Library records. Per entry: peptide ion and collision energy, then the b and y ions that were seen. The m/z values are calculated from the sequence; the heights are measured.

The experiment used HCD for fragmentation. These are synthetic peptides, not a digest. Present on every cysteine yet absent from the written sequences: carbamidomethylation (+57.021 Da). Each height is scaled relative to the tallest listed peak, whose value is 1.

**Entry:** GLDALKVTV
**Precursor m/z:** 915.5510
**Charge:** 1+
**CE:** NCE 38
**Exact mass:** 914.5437
171.113|0.23 (b2)
219.134|0.04 (y2)
286.140|1.00 (b3)
357.177|0.59 (b4)
446.297|0.06 (y4)
470.261|0.08 (b5)
697.424|0.09 (b7)
//

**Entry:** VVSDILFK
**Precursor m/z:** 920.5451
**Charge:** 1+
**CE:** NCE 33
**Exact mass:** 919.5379
147.113|0.12 (y1)
294.181|0.40 (y2)
401.203|1.00 (b4)
407.265|0.39 (y3)
514.287|0.52 (b5)
520.349|0.20 (y4)
627.371|0.12 (b6)
635.376|0.18 (y5)
//

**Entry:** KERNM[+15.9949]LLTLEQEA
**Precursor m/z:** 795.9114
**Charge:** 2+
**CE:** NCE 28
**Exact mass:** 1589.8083
219.098|0.12 (y2)
258.145|0.02 (b2)
347.156|0.37 (y3)
394.708|0.04 (b6^2+)
414.246|0.06 (b3)
451.250|0.12 (b7^2+)
476.199|0.12 (y4)
501.774|0.35 (b8^2+)
528.289|0.04 (b4)
558.316|0.39 (b9^2+)
589.283|0.08 (y5)
622.837|0.69 (b10^2+)
675.324|0.10 (b5)
686.866|1.00 (b11^2+)
690.330|0.12 (y6)
751.388|1.00 (b12^2+)
788.408|0.22 (b6)
803.415|0.04 (y7)
901.492|0.57 (b7)
1002.540|0.24 (b8)
1115.624|0.37 (b9)
1244.667|0.41 (b10)
1372.725|0.04 (b11)
//

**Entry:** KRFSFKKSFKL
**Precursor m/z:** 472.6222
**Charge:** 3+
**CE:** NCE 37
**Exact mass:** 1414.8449
132.102|1.00 (y1)
260.197|0.56 (y2)
285.203|0.22 (b2)
397.737|0.28 (b6^2+)
407.265|0.11 (y3)
432.272|0.06 (b3)
461.785|0.33 (b7^2+)
494.297|0.28 (y4)
505.301|0.33 (b8^2+)
519.304|0.22 (b4)
578.835|0.50 (b9^2+)
622.392|0.33 (y5)
642.882|0.39 (b10^2+)
666.372|0.78 (b5)
794.467|0.94 (b6)
922.562|0.28 (b7)
//

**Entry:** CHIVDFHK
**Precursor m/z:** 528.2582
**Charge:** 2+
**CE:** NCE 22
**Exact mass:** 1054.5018
298.097|1.00 (b2)
411.181|0.67 (b3)
431.240|0.67 (y3)
625.276|0.67 (b5)
645.336|0.67 (y5)
758.420|0.67 (y6)
//

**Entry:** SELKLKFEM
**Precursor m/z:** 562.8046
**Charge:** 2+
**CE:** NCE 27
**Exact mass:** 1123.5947
150.058|0.29 (y1)
217.082|1.00 (b2)
279.101|0.11 (y2)
330.166|0.19 (b3)
398.225|0.09 (y6^2+)
423.758|0.08 (b7^2+)
426.169|0.12 (y3)
454.767|0.93 (y7^2+)
458.261|0.08 (b4)
488.279|0.74 (b8^2+)
519.289|0.11 (y8^2+)
554.264|0.33 (y4)
571.345|0.29 (b5)
667.348|0.59 (y5)
699.440|0.16 (b6)
795.443|0.58 (y6)
846.508|0.21 (b7)
908.527|0.47 (y7)
975.551|0.16 (b8)
1037.570|0.01 (y8)
//

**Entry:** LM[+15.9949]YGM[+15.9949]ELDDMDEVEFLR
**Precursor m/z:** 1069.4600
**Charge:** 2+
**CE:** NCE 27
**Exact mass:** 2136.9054
175.119|0.29 (y1)
261.127|0.68 (b2)
288.203|0.20 (y2)
424.190|0.23 (b3)
435.271|0.42 (y3)
481.212|0.14 (b4)
564.314|0.49 (y4)
628.247|0.13 (b5)
663.382|0.28 (y5)
757.290|0.14 (b6)
792.425|0.32 (y6)
829.358|0.04 (y13^2+)
870.374|0.06 (b7)
907.452|0.42 (y7)
939.400|0.50 (y15^2+)
985.401|0.10 (b8)
1012.918|0.06 (y16^2+)
1038.492|0.31 (y8)
1153.519|0.48 (y9)
1268.546|1.00 (y10)
1381.630|0.50 (y11)
1510.673|0.43 (y12)
1657.708|0.20 (y13)
1714.730|0.32 (y14)
1877.793|0.38 (y15)
//

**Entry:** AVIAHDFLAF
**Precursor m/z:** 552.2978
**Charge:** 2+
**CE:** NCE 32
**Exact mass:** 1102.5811
166.086|1.00 (y1)
171.113|0.08 (b2)
237.123|0.26 (y2)
284.197|0.04 (b3)
355.234|0.02 (b4)
492.293|0.08 (b5)
607.320|0.28 (b6)
749.362|0.02 (y6)
754.388|0.60 (b7)
820.399|0.02 (y7)
867.472|0.38 (b8)
933.483|0.04 (y8)
938.509|0.16 (b9)
//

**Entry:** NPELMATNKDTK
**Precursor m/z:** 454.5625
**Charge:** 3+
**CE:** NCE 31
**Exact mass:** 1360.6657
147.113|0.22 (y1)
212.103|0.08 (b2)
248.160|1.00 (y2)
303.166|0.03 (y5^2+)
341.146|0.07 (b3)
353.690|0.06 (y6^2+)
363.187|0.10 (y3)
389.209|0.21 (y7^2+)
454.729|0.24 (y8^2+)
491.282|0.08 (y4)
511.271|0.09 (y9^2+)
575.792|0.08 (y10^2+)
605.325|0.15 (y5)
624.319|0.08 (y11^2+)
706.373|0.16 (y6)
757.355|0.02 (b7)
777.410|0.18 (y7)
908.451|0.11 (y8)
1021.535|0.03 (y9)
1150.577|0.01 (y10)
//

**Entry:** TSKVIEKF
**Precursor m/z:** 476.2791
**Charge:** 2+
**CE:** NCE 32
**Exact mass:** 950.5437
166.086|0.71 (y1)
189.087|0.29 (b2)
294.181|1.00 (y2)
317.182|0.39 (b3)
382.239|0.51 (y6^2+)
416.250|0.75 (b4)
423.224|0.47 (y3)
425.755|0.40 (y7^2+)
529.334|0.35 (b5)
536.308|0.41 (y4)
635.376|0.88 (y5)
658.377|0.36 (b6)
763.471|0.55 (y6)
//

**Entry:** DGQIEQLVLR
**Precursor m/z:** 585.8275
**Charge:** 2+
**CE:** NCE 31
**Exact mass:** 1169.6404
173.056|0.16 (b2)
175.119|0.16 (y1)
288.203|0.21 (y2)
301.114|0.49 (b3)
387.271|0.17 (y3)
414.198|0.06 (b4)
500.355|0.18 (y4)
543.241|0.02 (b5)
628.414|0.36 (y5)
671.299|0.02 (b6)
757.457|1.00 (y6)
784.384|0.03 (b7)
870.541|0.69 (y7)
883.452|0.01 (b8)
998.599|0.01 (y8)
//